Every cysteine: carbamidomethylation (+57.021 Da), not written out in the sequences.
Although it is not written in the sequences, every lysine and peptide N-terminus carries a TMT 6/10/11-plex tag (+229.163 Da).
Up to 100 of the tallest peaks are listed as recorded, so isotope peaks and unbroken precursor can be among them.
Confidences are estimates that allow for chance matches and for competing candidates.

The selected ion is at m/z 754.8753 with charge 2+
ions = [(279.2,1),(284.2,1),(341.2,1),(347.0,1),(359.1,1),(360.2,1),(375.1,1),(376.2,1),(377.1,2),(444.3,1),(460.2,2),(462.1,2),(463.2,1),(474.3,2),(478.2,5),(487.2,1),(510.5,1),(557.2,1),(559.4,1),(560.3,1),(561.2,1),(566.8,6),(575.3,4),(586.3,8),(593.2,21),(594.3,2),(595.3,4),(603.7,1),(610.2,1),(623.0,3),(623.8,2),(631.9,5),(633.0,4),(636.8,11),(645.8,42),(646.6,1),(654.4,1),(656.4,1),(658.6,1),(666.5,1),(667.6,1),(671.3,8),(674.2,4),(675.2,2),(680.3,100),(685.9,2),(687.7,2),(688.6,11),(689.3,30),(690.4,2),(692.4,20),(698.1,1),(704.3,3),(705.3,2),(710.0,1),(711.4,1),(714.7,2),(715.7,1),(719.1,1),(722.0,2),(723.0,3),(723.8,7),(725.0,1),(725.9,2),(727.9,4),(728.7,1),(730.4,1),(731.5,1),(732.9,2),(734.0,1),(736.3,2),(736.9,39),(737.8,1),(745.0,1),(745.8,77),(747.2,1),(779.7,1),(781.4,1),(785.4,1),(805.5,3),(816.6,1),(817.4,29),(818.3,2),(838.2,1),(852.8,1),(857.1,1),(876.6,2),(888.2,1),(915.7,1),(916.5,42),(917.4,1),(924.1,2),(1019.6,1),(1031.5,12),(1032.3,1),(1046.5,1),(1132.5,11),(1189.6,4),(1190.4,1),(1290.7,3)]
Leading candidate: GGCEAIVDTGTSL [99%]
Elemental formula: C59[13C]4H106N15[15N]O24S; Share of listed intensity explained: 41%; Backbone bonds with an ion: 7 of 12; Protein's organism: Rattus norvegicus; Neutral mass: 1507.736 Da; Residues the ladder does not order: G1-A5, S12-L13
Fragment annotation: 460.2 is y5-18, 478.2 is y5, 575.3 is y6-18, 593.2 is y6, 594.3 is y6 M+1, 674.2 is y7-18, 675.2 is y7-18 M+1, 692.4 is y7, 704.3 is b5, 745.8 is parent-18^2, 805.5 is y8, 817.4 is b6, 818.3 is b6 M+1, 916.5 is b7, 917.4 is b7 M+1, 1031.5 is b8, 1032.3 is b8 M+1, 1132.5 is b9, 1189.6 is b10, 1190.4 is b10 M+1, 1290.7 is b11

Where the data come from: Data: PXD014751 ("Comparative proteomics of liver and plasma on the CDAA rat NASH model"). Sample from Rattus norvegicus. Sample details: strain: Han Wistar (RjHan:WI); time: 12 weeks on diet; diet: CDAA and CSAA animals mixed in one TMT plex. Enzymatic digestion was performed using trypsin. Fragmentation: CID; instrument: Orbitrap Fusion Lumos. Expect fragment mass errors of up to 0.5 m/z.